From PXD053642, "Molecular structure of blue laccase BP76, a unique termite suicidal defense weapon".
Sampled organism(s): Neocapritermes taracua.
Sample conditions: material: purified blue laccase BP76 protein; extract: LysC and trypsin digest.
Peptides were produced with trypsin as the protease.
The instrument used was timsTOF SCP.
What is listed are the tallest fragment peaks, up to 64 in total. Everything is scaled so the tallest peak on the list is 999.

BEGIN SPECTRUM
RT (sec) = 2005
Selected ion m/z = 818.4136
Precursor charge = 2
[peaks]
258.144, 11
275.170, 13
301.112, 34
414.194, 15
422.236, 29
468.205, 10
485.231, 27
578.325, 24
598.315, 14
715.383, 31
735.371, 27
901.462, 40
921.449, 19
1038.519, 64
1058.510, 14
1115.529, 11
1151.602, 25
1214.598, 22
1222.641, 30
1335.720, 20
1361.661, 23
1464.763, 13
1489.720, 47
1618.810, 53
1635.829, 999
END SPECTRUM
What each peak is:
y2 +QK	275.170
y3 +F	422.236
y5 +GV	578.325
y6 +H	715.383
y7 +W	901.462
y8 +H	1038.519
y9 +I	1151.602
y10 +A	1222.641
y11 +L	1335.720
y12 +E	1464.763
b3 +GNE	301.112
b4 +L	414.194
b5 +A	485.231
b6 +I	598.315
b7 +H	735.371
b8 +W	921.449
b9 +H	1058.510
b10 +G	1115.529
b11 +V	1214.598
b12 +F	1361.661
b13 +Q	1489.720
y2-NH3	258.144
b5-NH3	468.205
prec	1635.829
Suggested sequence: GNELAIHWHGVFQK
Probability correct: 0.99
PTMs: none
Formula: C76H110N22O19
Calculated mass: 1634.8318 Da
Error: -11.7 ppm
Backbone bonds with an ion: 12 of 13
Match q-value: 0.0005
Source protein: Laccase BP76 (A0A0S3AND7)
Location: 132-145